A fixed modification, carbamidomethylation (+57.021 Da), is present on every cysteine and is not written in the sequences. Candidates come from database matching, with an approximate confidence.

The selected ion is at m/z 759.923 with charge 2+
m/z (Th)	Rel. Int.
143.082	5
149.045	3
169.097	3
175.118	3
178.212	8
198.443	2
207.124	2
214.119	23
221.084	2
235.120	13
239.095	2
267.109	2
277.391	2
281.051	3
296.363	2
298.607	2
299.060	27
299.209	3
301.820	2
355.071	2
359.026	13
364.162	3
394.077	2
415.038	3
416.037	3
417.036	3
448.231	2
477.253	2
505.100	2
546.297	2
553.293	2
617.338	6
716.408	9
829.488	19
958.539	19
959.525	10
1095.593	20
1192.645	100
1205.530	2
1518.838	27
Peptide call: AAALPHELVAGNVTR
Chance of being right: 99%
Could also be: n/a
Mods: none; Intensity explained: 71%; Bonds covered: 10 of 14; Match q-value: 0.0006; Protein: Translation initiation factor eIF2B subunit beta (LOC113492244, A0A7E5VAX0); Organism: Trichoplusia ni; Neutral mass: 1517.831 Da; Specificity: one end was not made by the enzyme; Residues the ladder does not order: G11-T14
Matched peaks: [(143.08, "b2"), (175.12, "y1"), (207.12, "internal-PH-CO"), (214.12, "b3"), (235.12, "internal-PH"), (267.11, "internal-HE"), (364.16, "internal-PHE"), (546.30, "y5"), (617.34, "y6"), (716.41, "y7"), (829.49, "y8"), (958.54, "y9"), (1095.59, "y10"), (1192.65, "y11"), (1518.84, "p")]

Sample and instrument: The study's record names Spodoptera frugiperda and Trichoplusia ni. Recorded for this sample: strain: High Five; material: cells; extract: tryptic peptides, high pH reversed-phase prefractionated; method: MaxQuant Andromeda peak list, HCD FTMS. Protease for the digest: trypsin. The peak lists were processed by MaxQuant, which moves fragments of known charge to their 1+ m/z.